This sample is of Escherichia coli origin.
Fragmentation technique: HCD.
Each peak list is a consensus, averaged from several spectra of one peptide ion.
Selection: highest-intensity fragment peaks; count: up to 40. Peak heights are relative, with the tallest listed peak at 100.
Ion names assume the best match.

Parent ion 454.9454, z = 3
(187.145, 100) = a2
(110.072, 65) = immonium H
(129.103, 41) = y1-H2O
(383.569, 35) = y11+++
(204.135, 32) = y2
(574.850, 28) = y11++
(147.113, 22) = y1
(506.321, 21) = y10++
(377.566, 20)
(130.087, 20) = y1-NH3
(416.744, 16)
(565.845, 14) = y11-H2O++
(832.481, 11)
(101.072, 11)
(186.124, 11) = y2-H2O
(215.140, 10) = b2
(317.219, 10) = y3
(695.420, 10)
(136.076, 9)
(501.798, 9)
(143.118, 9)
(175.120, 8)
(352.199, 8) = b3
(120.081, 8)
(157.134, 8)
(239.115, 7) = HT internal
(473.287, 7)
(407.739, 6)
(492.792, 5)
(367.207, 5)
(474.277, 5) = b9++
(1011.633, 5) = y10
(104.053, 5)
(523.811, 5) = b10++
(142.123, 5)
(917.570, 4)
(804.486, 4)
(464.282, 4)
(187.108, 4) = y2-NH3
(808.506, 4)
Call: TIHTARPGIVIGK, high
Calculated monoisotopic mass: 1361.8143 Da; Bonds covered: 6 of 12